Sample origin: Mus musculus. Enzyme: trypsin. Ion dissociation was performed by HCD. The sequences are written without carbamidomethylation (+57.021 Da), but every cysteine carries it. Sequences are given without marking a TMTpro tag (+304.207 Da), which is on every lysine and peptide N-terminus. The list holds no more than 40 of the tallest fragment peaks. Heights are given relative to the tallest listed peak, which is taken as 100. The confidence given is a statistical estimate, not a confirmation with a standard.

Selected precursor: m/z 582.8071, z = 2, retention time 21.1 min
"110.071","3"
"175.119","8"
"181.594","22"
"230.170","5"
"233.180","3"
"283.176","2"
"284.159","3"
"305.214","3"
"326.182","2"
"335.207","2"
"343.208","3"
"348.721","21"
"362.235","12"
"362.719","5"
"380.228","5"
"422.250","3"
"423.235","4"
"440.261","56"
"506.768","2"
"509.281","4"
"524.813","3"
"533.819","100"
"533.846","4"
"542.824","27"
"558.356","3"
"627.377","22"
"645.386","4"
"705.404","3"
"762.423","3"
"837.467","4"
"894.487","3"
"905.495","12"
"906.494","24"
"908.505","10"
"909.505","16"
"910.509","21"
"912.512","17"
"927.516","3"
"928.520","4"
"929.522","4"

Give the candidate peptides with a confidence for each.
GPVS(+79.97)PPAR (confident)

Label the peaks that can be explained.
175.12 = y1+, 343.21 = y3+, 440.26 = y4+, 362.24 = b1+, 558.36 = b3+, 326.18 = y3-NH3+, 422.25 = y4-H2O+, 423.24 = y4-NH3+, 509.28 = y5-H3PO4+, 705.40 = y7-H3PO4+, 627.38 = b4-H3PO4+, 533.82 = parent-H3PO4++, 305.21 = tag ion

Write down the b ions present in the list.
b1 and b3.